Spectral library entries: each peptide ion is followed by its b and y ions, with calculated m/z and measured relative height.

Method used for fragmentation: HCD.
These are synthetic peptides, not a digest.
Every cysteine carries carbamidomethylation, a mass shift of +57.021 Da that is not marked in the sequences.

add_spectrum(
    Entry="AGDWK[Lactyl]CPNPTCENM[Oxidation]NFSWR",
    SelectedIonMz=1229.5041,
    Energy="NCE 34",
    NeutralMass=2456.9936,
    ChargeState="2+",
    mz=np.array([175.119,448.230,630.288,709.342,430.172,244.093,361.198,595.299,1099.463,856.377,970.420,129.066]),
    i=np.array([1.00,0.76,0.71,0.53,0.47,0.41,0.39,0.36,0.29,0.29,0.26,0.17]),
    assignment=["y1","y3","b5","y5","b4","b3","y2","y4","y8","y6","y7","b2"]
)

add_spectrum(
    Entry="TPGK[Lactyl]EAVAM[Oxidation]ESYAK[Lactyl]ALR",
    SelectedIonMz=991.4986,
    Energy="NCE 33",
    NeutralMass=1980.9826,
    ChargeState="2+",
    mz=np.array([1227.604,456.245,1397.709,1526.752,1326.672,880.489,656.325,1009.531,175.119,1156.567,585.288,940.975,755.393,359.240,630.393,199.108,793.457,1783.890,559.356,256.129,288.203,826.430,973.466,1726.868]),
    i=np.array([1.00,0.50,0.44,0.39,0.39,0.37,0.34,0.34,0.33,0.31,0.26,0.23,0.22,0.20,0.20,0.18,0.18,0.13,0.11,0.10,0.09,0.06,0.04,0.03]),
    assignment=["y10","b4","y12","y13","y11","y7","b6","y8","y1","y9","b5","y16++","b7","y3","y5","b2","y6","y15","y4","b3","y2","b8","b9","y14"]
)

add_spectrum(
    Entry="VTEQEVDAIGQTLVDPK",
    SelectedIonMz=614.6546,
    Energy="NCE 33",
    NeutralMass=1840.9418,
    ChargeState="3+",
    mz=np.array([244.166,857.473,672.393,201.123,147.113,872.400,458.261,359.193,571.345,801.362,686.336,800.451,429.240,330.166,458.225,970.557,180.100]),
    i=np.array([1.00,0.34,0.21,0.19,0.18,0.16,0.14,0.13,0.11,0.11,0.06,0.05,0.05,0.05,0.04,0.03,0.02]),
    assignment=["y2","y8","y6","b2","y1","b8","y4","y3","y5","b7","b6","y7","y8++","b3","b4","y9","y3++"]
)

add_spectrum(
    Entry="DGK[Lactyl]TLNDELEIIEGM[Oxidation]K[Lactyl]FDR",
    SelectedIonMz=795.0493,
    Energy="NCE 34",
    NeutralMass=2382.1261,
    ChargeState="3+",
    mz=np.array([175.119,970.430,841.387,373.172,1083.514,437.214,637.330,290.146,1187.543,945.416,1058.500]),
    i=np.array([1.00,0.95,0.83,0.67,0.49,0.37,0.27,0.22,0.20,0.19,0.14]),
    assignment=["y1","y7","y6","b3","y8","y3","y4","y2","b10","b8","b9"]
)

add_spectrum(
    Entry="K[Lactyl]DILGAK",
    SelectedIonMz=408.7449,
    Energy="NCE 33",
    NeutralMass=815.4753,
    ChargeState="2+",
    mz=np.array([147.113,275.171,218.150,616.366,388.255,316.150,501.340]),
    i=np.array([1.00,0.63,0.52,0.35,0.31,0.18,0.11]),
    assignment=["y1","y3","y2","y6","y4","b2","y5"]
)

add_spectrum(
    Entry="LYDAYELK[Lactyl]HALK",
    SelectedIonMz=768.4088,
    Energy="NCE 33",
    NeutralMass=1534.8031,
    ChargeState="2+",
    mz=np.array([1259.663,392.182,1073.599,468.293,910.536,781.493,1144.636,668.409,277.155,147.113,463.219,331.234,1422.726,711.867,260.197,630.335,572.822,537.303,1276.621,755.325,1205.584,1389.705,455.771]),
    i=np.array([1.00,0.92,0.74,0.74,0.65,0.53,0.51,0.48,0.42,0.31,0.20,0.20,0.18,0.17,0.15,0.15,0.14,0.13,0.11,0.07,0.05,0.03,0.03]),
    assignment=["y10","b3","y8","y4","y7","y6","y9","y5","b2","y1","b4","y3","y11","y11++","y2","y10++","y9++","y8++","b10","b6","b9","b11","y7++"]
)

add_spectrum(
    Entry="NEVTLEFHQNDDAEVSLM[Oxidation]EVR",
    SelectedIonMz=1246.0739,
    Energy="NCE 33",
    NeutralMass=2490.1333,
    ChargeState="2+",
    mz=np.array([175.119,343.161,444.209,244.093]),
    i=np.array([1.00,0.69,0.66,0.51]),
    assignment=["y1","b3","b4","b2"]
)

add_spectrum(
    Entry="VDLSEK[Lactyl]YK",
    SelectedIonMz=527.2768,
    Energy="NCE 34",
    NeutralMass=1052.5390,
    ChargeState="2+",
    mz=np.array([726.367,954.478,839.451,215.103,510.292,310.176,639.335,147.113,328.187,420.229,415.219]),
    i=np.array([1.00,0.89,0.85,0.51,0.37,0.30,0.27,0.12,0.02,0.02,0.01]),
    assignment=["y5","y7","y6","b2","y3","y2","y4","y1","b3","y6++","b4"]
)

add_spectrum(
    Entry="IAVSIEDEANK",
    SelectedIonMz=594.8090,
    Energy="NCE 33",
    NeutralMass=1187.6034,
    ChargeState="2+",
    mz=np.array([905.421,185.128,1004.490,705.305,1075.527,818.389,576.262,461.235,261.156,332.193,147.113,284.197,371.229,409.698,453.214]),
    i=np.array([1.00,0.92,0.54,0.41,0.31,0.31,0.18,0.15,0.15,0.15,0.10,0.07,0.06,0.03,0.01]),
    assignment=["y8","b2","y9","y6","y10","y7","y5","y4","y2","y3","y1","b3","b4","y7++","y8++"]
)

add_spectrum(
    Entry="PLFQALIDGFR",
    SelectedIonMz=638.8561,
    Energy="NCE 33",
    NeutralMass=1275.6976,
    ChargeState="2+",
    mz=np.array([1066.568,211.144,379.209,791.441,919.500,720.404,1179.652,607.320,358.213,175.119,486.271,494.236,557.308,322.187,670.392,304.164]),
    i=np.array([1.00,0.59,0.53,0.53,0.43,0.33,0.26,0.21,0.17,0.15,0.14,0.12,0.07,0.05,0.04,0.03]),
    assignment=["y9","b2","y3","y7","y8","y6","y10","y5","b3","y1","b4","y4","b5","y2","b6","y5++"]
)

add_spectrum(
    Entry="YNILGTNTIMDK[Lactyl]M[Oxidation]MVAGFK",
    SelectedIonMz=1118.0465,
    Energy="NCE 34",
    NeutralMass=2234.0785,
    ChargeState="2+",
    mz=np.array([278.114,391.198,422.240,1245.568,351.203,521.308,147.113,652.349,1731.811,1114.527,999.500,1358.652,561.303,1459.699,294.181,799.384,1573.742,504.282]),
    i=np.array([1.00,0.28,0.18,0.14,0.11,0.08,0.08,0.06,0.06,0.06,0.06,0.05,0.04,0.04,0.04,0.03,0.02,0.02]),
    assignment=["b2","b3","y4","y10","y3","y5","y1","y6","y15","y9","y8","y11","b5","y12","y2","y7","y13","b4"]
)

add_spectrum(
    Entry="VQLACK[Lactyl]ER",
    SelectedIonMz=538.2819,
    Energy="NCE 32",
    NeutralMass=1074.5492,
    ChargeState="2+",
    mz=np.array([228.134,175.119,504.278,341.218,304.162,412.255,735.345]),
    i=np.array([1.00,0.44,0.15,0.15,0.08,0.01,0.01]),
    assignment=["b2","y1","y3","b3","y2","b4","y5"]
)